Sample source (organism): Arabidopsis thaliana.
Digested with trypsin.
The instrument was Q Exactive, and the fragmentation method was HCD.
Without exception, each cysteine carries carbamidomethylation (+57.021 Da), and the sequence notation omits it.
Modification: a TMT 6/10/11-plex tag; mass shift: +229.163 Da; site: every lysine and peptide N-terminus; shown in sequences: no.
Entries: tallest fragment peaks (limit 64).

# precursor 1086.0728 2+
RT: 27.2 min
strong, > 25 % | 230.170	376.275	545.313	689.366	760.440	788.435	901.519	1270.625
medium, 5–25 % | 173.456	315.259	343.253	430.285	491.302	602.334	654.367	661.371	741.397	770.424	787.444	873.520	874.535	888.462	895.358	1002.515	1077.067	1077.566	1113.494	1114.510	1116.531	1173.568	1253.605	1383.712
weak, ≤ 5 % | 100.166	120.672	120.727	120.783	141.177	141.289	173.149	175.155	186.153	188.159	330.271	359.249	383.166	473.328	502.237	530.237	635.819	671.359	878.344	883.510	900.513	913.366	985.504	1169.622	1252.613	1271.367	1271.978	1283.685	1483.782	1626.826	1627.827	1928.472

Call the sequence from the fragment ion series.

With a charge of 2+, the precursor at m/z 1086.0728 amounts to 2170.131 Da as a neutral molecule.

In the y series, reading runs from the C-terminus and begins at water plus a proton (19.018):
y1 376.275: +357.257 = K(+229.16)
y2 491.302: +115.027 = D
y3 654.367: +163.065 = Y
y4 741.397: +87.030 = S
y5 888.462: +147.065 = F
y6 1002.515: +114.053 = N
y8 1173.568: +171.053 = a gap that could be G + N
y9 1270.625: +97.057 = P
y10 1383.712: +113.087 = L/I
y? 1626.826: +243.114 = a gap that could be G + W, or R + S
From the final y ion to the full peptide (MH+): 544.31 = an unread stretch

b series, read from the N-terminus, starting from a proton (1.007):
b1 343.253: +342.246 = L/I with the terminal +229.16
b2 430.285: +87.032 = S
b3 545.313: +115.028 = D
b4 602.334: +57.021 = G
b5 689.366: +87.032 = S
b6 788.435: +99.069 = V
b7 901.519: +113.084 = L/I
b? 1283.685: +382.166 = an unread stretch

That gives LSDGSVLP{171.053}NFSYDK; these steps do not settle the rest. Leu and Ile weigh the same, so both are written L.

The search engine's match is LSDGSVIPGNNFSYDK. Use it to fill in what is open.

171.053: GN, 171.064 by calculation
The whole peptide comes to 2170.131 Da, against 2170.131 measured.

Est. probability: 99%
Peak annotations: 230.170 -> whole tag, 315.259 -> a1, 343.253 -> b1, 359.249 -> y1-NH3, 376.275 -> y1, 383.166 -> int(PGNN), 430.285 -> b2, 491.302 -> y2, 530.237 -> int(PGNNF), 545.313 -> b3, 602.334 -> b4, 635.819 -> y9++, 654.367 -> y3, 661.371 -> a5, 671.359 -> b5-H2O, 689.366 -> b5, 741.397 -> y4, 760.440 -> a6, 770.424 -> b6-H2O, 788.435 -> b6, 873.520 -> a7, 883.510 -> b7-H2O, 888.462 -> y5, 901.519 -> b7, 1002.515 -> y6, 1077.067 -> p-H2O++, 1077.566 -> p-NH3++, 1173.568 -> y8, 1252.613 -> y9-H2O, 1253.605 -> y9-NH3, 1270.625 -> y9, 1283.685 -> b11, 1383.712 -> y10, 1626.826 -> y13, 1627.827 -> y13 isotope